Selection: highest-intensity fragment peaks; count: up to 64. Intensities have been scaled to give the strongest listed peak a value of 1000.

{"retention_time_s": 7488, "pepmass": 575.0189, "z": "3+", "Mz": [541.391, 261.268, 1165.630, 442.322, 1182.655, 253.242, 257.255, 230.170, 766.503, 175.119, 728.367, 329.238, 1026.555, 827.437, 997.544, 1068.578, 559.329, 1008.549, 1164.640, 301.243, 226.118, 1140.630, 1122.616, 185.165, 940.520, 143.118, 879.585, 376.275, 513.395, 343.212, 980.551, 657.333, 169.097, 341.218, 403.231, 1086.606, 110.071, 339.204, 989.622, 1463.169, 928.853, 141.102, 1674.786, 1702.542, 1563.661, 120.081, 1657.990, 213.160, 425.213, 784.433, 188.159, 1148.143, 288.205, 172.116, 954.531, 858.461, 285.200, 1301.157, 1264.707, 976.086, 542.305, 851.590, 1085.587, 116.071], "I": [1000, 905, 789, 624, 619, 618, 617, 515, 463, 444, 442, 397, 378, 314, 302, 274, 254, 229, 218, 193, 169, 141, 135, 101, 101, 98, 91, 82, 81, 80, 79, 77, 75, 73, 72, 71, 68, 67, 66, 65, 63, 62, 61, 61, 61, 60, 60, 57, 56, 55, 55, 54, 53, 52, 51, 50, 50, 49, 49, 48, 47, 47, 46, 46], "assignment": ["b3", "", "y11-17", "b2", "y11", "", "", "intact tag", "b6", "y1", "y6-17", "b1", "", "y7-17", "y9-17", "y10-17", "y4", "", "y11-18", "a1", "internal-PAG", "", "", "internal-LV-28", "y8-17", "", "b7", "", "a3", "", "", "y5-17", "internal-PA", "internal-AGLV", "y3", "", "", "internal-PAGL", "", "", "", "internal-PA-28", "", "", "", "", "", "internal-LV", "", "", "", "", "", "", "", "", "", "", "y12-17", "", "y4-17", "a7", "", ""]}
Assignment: [TMT6plex]-VLVPAGLVADRVER
Estimated confidence: secure, 99%
Alternatives: nothing close
Mods: a TMT 6/10/11-plex tag on the N-terminus
Calculated mass: 1722.0355 Da
Error: -0.4 ppm
Intensity explained: 63%
Cleavages seen: 8 of 13
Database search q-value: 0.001
Protein: Hypoxanthine phosphoribosyltransferase (MGAL_10B042839, A0A8B6GN96)
Residues: 78-91

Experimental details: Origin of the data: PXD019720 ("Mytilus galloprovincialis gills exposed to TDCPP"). Species: Mytilus galloprovincialis. The peptides result from digestion with trypsin. The data come from LTQ Orbitrap Elite.